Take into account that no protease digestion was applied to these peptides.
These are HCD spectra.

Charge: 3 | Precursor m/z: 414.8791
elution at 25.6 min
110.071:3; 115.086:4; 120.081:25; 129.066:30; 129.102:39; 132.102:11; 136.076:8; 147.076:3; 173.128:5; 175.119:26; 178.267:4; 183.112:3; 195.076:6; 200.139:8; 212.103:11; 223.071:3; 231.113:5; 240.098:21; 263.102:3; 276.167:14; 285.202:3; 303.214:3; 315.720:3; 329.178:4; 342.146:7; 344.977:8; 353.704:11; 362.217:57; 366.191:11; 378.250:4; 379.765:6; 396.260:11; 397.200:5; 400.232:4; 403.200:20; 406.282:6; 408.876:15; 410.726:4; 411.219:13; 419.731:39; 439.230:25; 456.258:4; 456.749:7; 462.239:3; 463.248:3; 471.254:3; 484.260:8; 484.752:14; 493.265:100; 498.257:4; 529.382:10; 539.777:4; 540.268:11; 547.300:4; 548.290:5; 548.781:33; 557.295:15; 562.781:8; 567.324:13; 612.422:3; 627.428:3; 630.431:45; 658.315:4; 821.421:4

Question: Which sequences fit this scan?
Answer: EQFDRKYTR
Posterior probability: 99%

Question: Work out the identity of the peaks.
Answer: F immonium = 120.081 | Y immonium = 136.076 | y1 = 175.119 | b2-18 = 240.098 | internal FD = 263.102 | y2 = 276.167 | internal RK = 285.202 | y7^3 = 329.178 | y5-17^2 = 353.704 | y5^2 = 362.217 | internal DRK = 400.232 | p-18^3 = 408.876 | y6-18^2 = 410.726 | y6-17^2 = 411.219 | y6^2 = 419.731 | y3 = 439.230 | y7-18^2 = 484.260 | y7-17^2 = 484.752 | y7^2 = 493.265 | internal FDRK = 547.300 | y8-18^2 = 548.290 | y8-17^2 = 548.781 | y8^2 = 557.295 | y4 = 567.324 | y6-17 = 821.421